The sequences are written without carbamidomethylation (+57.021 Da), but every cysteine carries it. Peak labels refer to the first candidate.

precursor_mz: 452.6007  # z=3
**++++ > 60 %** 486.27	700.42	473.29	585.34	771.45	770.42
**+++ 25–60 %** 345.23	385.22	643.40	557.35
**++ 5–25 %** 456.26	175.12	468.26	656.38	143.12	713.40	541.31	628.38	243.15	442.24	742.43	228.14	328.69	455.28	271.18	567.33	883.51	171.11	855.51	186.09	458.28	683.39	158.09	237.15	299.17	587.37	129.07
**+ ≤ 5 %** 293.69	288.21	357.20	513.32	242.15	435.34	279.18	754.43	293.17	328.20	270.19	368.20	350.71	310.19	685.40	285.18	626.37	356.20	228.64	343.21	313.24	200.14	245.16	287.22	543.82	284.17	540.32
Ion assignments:
mz,ion
129.07,int AG
143.12,int VA-CO
158.09,y1-NH3
171.11,int VA
175.12,y1
186.09,int QG
228.64,y4-NH3^2
237.15,y4^2
242.15,int LQ
270.19,b2
271.18,y2-NH3
284.17,b5-H2O^2
285.18,y5-NH3^2
288.21,y2
293.17,b5^2
293.69,y5^2
299.17,int GLQ
328.20,y3-NH3
328.69,b6^2
345.23,y3
350.71,y7^2
356.20,int GGLQ
357.20,b7^2
368.20,b3-NH3
385.22,b3
455.28,y4-H2O
456.26,y4-NH3
458.28,a4
468.26,b4-H2O
473.29,y4
486.27,b4
557.35,a5
567.33,b5-H2O
585.34,b5
626.37,y6-NH3
628.38,a6
643.40,y6
656.38,b6
683.39,y7-NH3
685.40,a7
700.42,y7
713.40,b7
742.43,a8
754.43,y8-NH3
770.42,b8
771.45,y8
855.51,a9
883.51,b9
Best match: RLDTVAGGLQGLR
Match confidence: high, 99%
Modifications: none; Formula: C57H102N20O18; Precursor error: +9.0 ppm; Matched intensity: 93%; Cleavages seen: 11 of 12; Taxon: Homo sapiens; Neutral mass: 1354.780 Da; Residues whose order the peaks leave open: R1-L2

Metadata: Sample: Homo sapiens. Fragmentation method: HCD.